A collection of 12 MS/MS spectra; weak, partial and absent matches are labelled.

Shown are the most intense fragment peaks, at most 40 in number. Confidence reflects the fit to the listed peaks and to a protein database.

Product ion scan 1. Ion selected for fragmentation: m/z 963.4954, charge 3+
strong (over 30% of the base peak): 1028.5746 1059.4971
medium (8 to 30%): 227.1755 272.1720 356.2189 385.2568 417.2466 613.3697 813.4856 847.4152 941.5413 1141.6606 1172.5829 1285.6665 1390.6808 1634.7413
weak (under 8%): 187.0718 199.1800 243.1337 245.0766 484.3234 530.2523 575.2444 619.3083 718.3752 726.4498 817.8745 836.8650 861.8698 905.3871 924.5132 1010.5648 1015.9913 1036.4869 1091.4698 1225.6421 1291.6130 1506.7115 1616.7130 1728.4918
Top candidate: EGILMAVD(-18.01)HLDDVDEILSQSLEVIPR 0.25; or EGILMAVDHLD(-18.01)DVDEILSQSLEVIPR 0.25; or EGILMAVDHLDD(-18.01)VDEILSQSLEVIPR 0.25; or EGILMAVDHLDDVD(-18.01)EILSQSLEVIPR 0.10; or something else 0.15
Too few site-determining ions to place the modification firmly.
Fragment assignments, taking the likeliest candidate:
272.1720 → y2
385.2568 → y3
484.3234 → y4
613.3697 → y5
726.4498 → y6
813.4856 → y7
941.5413 → y8
1028.5746 → y9
1141.6606 → y10
187.0718 → b2
1291.6130 → b12
1390.6808 → b13
1634.7413 → b15
817.8745 → b15++
924.5132 → y8-NH3
1010.5648 → y9-H2O
199.1800 → internal-IL-CO
227.1755 → internal-IL
243.1337 → internal-EI
245.0766 → internal-DE
356.2189 → internal-EIL

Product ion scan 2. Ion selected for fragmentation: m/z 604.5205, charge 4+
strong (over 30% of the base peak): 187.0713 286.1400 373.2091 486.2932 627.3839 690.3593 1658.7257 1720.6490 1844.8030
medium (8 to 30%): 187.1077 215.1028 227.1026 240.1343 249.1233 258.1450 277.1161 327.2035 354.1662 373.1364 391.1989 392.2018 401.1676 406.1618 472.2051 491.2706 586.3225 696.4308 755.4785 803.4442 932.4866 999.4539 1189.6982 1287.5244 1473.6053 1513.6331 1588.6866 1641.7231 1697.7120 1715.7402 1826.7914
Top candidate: ADVDAVWAGWGHASENPLLPEK with an iron(III) ion in place of three protons (+52.911 Da) (unlocalised) 0.40; or something else 0.60
Fragment assignments:
373.2091 → y3
187.1077 → y3++
486.2932 → y4
696.4308 → y6
1658.7257 → y15
1844.8030 → y16
187.0713 → b2
286.1400 → b3
401.1676 → b4
472.2051 → b5
1513.6331 → y13-NH3
1826.7914 → y16-H2O
258.1450 → a3
215.1028 → internal-DV
227.1026 → internal-PE

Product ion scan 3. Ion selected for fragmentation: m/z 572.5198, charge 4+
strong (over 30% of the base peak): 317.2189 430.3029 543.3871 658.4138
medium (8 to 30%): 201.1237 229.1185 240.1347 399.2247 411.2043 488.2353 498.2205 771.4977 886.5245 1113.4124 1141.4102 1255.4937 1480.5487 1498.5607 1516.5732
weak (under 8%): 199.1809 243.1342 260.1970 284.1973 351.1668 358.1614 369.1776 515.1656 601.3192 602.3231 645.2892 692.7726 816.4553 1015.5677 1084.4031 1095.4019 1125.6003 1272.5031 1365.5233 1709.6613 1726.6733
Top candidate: EKEEFQDSILEDLDLLGIK plus an iron(III) ion in place of three protons (+52.911 Da), site not determined 0.40; or something else 0.60
Fragment assignments:
260.1970 → y2
317.2189 → y3
430.3029 → y4
543.3871 → y5
658.4138 → y6
771.4977 → y7
886.5245 → y8
1015.5677 → y9
1272.5031 → b10
1516.5732 → b12
240.1347 → b2-H2O
369.1776 → b3-H2O
498.2205 → b4-H2O
645.2892 → b5-H2O
1141.4102 → b9-H2O
1498.5607 → b12-H2O
1726.6733 → b14-H2O
201.1237 → internal-SI
229.1185 → internal-DL
243.1342 → internal-LE
284.1973 → internal-LLG
358.1614 → internal-LED
399.2247 → internal-DLLG

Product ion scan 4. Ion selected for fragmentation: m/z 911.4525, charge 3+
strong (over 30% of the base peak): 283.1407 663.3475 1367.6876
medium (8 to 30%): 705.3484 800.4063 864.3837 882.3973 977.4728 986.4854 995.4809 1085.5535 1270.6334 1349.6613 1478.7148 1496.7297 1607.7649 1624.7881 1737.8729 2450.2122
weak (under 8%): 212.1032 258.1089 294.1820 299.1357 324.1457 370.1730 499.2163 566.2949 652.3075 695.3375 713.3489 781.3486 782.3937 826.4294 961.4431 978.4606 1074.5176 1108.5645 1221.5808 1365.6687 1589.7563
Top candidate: PANPNSAETLIQEPGQVWHPNSAFK 0.99
Theoretical neutral mass: 2731.3354 Da
Bonds covered: 15 of 24
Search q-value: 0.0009
Protein: Acetyl-CoA carboxylase (ACC1, Q00955)
Taxon: Saccharomyces cerevisiae
Fragment assignments:
294.1820 → y2
566.2949 → y5
663.3475 → y6
800.4063 → y7
986.4854 → y8
1085.5535 → y9
1270.6334 → y11
1367.6876 → y12
1496.7297 → y13
1624.7881 → y14
1737.8729 → y15
2450.2122 → y22
283.1407 → b3
652.3075 → b7
781.3486 → b8
882.3973 → b9
995.4809 → b10
1108.5645 → b11
1365.6687 → b13
782.3937 → y7-H2O
1478.7148 → y13-H2O
1607.7649 → y14-NH3
864.3837 → b9-H2O
977.4728 → b10-H2O
978.4606 → b10-NH3
212.1032 → internal-NP
258.1089 → internal-QE
299.1357 → internal-PNS
324.1457 → internal-WH
370.1730 → internal-PNSA
499.2163 → internal-PNSAE
705.3484 → internal-PGQVWH

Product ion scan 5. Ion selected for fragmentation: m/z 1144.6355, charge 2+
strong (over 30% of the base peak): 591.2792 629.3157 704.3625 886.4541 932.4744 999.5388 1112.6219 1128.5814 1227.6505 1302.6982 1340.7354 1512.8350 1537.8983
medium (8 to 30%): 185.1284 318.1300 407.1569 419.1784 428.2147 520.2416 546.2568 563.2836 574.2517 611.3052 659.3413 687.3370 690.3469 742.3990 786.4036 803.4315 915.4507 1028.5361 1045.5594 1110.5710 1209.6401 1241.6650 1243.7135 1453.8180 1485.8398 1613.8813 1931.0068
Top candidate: AIENYLVELKEPLTTTDLIL 0.99
Theoretical neutral mass: 2287.2563 Da
Bonds covered: 11 of 19
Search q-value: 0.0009
Protein: Methionine--tRNA ligase, cytoplasmic (MES1, P00958)
Taxon: Saccharomyces cerevisiae
Fragment assignments:
1243.7135 → y11
1485.8398 → y13
185.1284 → b2
428.2147 → b4
591.2792 → b5
704.3625 → b6
803.4315 → b7
932.4744 → b8
1045.5594 → b9
1302.6982 → b11
1512.8350 → b13
1613.8813 → b14
1931.0068 → b17
574.2517 → b5-NH3
687.3370 → b6-NH3
786.4036 → b7-NH3
915.4507 → b8-NH3
1028.5361 → b9-NH3
563.2836 → a5
318.1300 → internal-TTD
407.1569 → internal-ENY
419.1784 → internal-TTTD
520.2416 → internal-IENY
629.3157 → internal-PLTTTD

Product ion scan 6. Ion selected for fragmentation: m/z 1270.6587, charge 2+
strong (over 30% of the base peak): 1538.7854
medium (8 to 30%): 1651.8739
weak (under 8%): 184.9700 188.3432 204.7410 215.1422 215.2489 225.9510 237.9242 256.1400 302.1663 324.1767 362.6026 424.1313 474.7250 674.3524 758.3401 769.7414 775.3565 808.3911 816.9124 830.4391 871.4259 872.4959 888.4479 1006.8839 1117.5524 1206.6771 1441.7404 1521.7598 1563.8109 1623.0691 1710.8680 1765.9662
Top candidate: EAFNLEALLPPQVNTLDEQLER isolated at M+1 0.90
Theoretical neutral mass: 2538.2966 Da
Bonds covered: 6 of 21
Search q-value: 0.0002
Protein: NAD-dependent malic enzyme, mitochondrial (MAE1, P36013)
Taxon: Saccharomyces cerevisiae
Fragment assignments:
674.3524 → y5
1117.5524 → y9
1441.7404 → y12
1538.7854 → y13
1651.8739 → y14
775.3565 → b7
888.4479 → b8
1521.7598 → y13-NH3
758.3401 → b7-NH3
871.4259 → b8-NH3

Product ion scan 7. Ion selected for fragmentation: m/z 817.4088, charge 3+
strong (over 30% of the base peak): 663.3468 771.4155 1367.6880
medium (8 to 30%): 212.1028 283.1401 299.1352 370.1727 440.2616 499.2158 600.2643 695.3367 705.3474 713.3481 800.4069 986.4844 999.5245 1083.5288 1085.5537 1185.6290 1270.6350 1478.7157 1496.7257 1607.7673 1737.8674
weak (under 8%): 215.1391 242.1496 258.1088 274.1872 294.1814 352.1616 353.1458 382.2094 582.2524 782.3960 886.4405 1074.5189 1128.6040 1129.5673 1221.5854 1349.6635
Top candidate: PNSAETLIQEPGQVWHPNSAFK 0.99
Theoretical neutral mass: 2449.2026 Da
Bonds covered: 14 of 21
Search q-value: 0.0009
Protein: Acetyl-CoA carboxylase (ACC1, Q00955)
Taxon: Saccharomyces cerevisiae
Fragment assignments:
294.1814 → y2
663.3468 → y6
800.4069 → y7
986.4844 → y8
1085.5537 → y9
1270.6350 → y11
1367.6880 → y12
1496.7257 → y13
1737.8674 → y15
212.1028 → b2
299.1352 → b3
370.1727 → b4
499.2158 → b5
600.2643 → b6
713.3481 → b7
1083.5288 → b10
782.3960 → y7-H2O
1478.7157 → y13-H2O
1607.7673 → y14-NH3
352.1616 → b4-H2O
353.1458 → b4-NH3
582.2524 → b6-H2O
695.3367 → b7-H2O
215.1391 → internal-TL
242.1496 → internal-IQ
258.1088 → internal-QE
283.1401 → internal-PGQ
382.2094 → internal-PGQV
705.3474 → internal-PGQVWH

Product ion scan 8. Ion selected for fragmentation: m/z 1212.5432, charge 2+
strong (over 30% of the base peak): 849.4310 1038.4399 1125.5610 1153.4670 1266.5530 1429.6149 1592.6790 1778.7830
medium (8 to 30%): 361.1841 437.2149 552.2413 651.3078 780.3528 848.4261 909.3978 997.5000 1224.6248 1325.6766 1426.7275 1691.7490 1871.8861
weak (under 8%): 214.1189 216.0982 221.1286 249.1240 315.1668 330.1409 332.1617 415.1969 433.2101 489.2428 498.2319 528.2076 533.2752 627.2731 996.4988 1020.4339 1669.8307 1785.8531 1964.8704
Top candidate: VNTSGGQSVYYLDEEEVDFDR isolated at M+2 0.99
Theoretical neutral mass: 2421.0608 Da
Bonds covered: 14 of 20
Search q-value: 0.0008
Protein: SAGA complex/transcription factor TFIID complex subunit TAF6 (TAF6, P53040)
Taxon: Saccharomyces cerevisiae
Fragment assignments:
437.2149 → y3
552.2413 → y4
651.3078 → y5
780.3528 → y6
909.3978 → y7
1038.4399 → y8
1153.4670 → y9
1266.5530 → y10
1429.6149 → y11
1592.6790 → y12
1691.7490 → y13
1778.7830 → y14
214.1189 → b2
315.1668 → b3
1020.4339 → y8-H2O
498.2319 → b6-H2O
627.2731 → b7-NH3
216.0982 → internal-NT
330.1409 → internal-SGGQ

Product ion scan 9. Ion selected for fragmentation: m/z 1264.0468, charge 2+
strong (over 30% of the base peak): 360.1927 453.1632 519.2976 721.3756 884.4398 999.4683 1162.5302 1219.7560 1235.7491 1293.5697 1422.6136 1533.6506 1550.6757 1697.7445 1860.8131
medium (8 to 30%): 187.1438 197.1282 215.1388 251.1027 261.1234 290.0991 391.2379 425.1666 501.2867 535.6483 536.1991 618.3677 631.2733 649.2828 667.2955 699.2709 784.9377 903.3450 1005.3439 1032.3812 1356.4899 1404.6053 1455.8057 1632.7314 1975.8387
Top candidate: ITYSSDYFQEMYDYCVQMIK 0.99
Theoretical neutral mass: 2526.0793 Da
Bonds covered: 14 of 19
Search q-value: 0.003
Protein: Glutamate--tRNA ligase, cytoplasmic (GUS1, P46655)
Taxon: Saccharomyces cerevisiae
Fragment assignments:
391.2379 → y3
519.2976 → y4
618.3677 → y5
721.3756 → y6
884.4398 → y7
999.4683 → y8
1162.5302 → y9
1293.5697 → y10
1422.6136 → y11
1550.6757 → y12
1697.7445 → y13
1860.8131 → y14
1975.8387 → y15
215.1388 → b2
667.2955 → b6
501.2867 → y4-H2O
1404.6053 → y11-H2O
1533.6506 → y12-NH3
197.1282 → b2-H2O
360.1927 → b3-H2O
649.2828 → b6-H2O
187.1438 → a2
251.1027 → internal-YS
290.0991 → internal-SSD
453.1632 → internal-YSSD

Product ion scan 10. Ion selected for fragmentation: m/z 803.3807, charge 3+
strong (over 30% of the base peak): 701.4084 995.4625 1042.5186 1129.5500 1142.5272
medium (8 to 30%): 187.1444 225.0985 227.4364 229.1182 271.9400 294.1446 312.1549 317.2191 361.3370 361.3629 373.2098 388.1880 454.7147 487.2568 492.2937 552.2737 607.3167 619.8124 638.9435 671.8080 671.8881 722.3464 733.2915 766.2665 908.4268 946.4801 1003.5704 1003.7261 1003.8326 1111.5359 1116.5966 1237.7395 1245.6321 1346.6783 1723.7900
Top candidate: LASVRPESSDSHFSWDDFVAR 0.90
Theoretical neutral mass: 2407.1193 Da
Bonds covered: 8 of 20
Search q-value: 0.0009
Protein: Methionine--tRNA ligase, cytoplasmic (MES1, P00958)
Taxon: Saccharomyces cerevisiae
Fragment assignments:
492.2937 → y4
607.3167 → y5
722.3464 → y6
908.4268 → y7
454.7147 → y7++
995.4625 → y8
1142.5272 → y9
1042.5186 → b10
1129.5500 → b11
1111.5359 → b11-H2O
225.0985 → internal-SH

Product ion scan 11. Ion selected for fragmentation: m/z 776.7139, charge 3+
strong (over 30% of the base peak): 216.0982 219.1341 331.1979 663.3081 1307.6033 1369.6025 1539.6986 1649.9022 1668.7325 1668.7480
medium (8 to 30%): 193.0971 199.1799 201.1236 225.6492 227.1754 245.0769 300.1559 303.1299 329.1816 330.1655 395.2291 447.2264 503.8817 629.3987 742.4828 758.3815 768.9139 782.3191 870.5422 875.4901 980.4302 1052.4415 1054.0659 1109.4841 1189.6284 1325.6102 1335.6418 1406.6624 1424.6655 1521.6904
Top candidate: EGILM(+15.99)AVDHLDDVDEILSQSL 0.90
Theoretical neutral mass: 2327.1203 Da
Bonds covered: 6 of 20
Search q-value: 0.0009
Protein: Acetyl-CoA carboxylase (ACC1, Q00955)
Taxon: Saccharomyces cerevisiae
Fragment assignments:
219.1341 → y2
300.1559 → b3
1325.6102 → b12
663.3081 → b12++
1424.6655 → b13
1539.6986 → b14
1668.7480 → b15
201.1236 → y2-H2O
329.1816 → y3-H2O
330.1655 → y3-NH3
395.2291 → b4-H2O
1307.6033 → b12-H2O
1406.6624 → b13-H2O
1521.6904 → b14-H2O
199.1799 → internal-IL-CO
216.0982 → internal-SQ
227.1754 → internal-IL
245.0769 → internal-DE
303.1299 → internal-SQS

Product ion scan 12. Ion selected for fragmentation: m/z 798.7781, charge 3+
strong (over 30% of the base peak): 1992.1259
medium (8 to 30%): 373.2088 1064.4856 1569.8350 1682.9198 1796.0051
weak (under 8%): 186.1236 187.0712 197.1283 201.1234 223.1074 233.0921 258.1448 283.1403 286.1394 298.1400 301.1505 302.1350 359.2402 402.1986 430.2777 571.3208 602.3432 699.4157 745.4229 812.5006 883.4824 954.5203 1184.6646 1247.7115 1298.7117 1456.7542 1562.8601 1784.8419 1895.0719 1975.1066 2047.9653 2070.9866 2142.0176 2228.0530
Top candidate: TN(+0.98)GKPVIIIGATNRPDSLDAALR isolated at M+1 0.90
Theoretical neutral mass: 2392.3074 Da
Bonds covered: 9 of 22
Protein: Ribosome biogenesis ATPase RIX7 (RIX7, Q07844)
Taxon: Saccharomyces cerevisiae
Fragment assignments:
359.2402 → y3
430.2777 → y4
745.4229 → y7
1456.7542 → y14
1569.8350 → y15
1682.9198 → y16
1796.0051 → y17
1895.0719 → y18
1992.1259 → y19
402.1986 → b4
1975.1066 → y19-NH3
186.1236 → internal-GK
187.0712 → internal-DA
197.1283 → internal-PV
201.1234 → internal-SL
301.1505 → internal-N(+0.98)GK

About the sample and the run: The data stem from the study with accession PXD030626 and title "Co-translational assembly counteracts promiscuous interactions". The analysed material came from Saccharomyces cerevisiae. Protein digestion was performed with trypsin. Data were collected on Orbitrap Fusion Lumos. Fragment peaks have been charge-reduced to 1+ wherever their charge could be determined.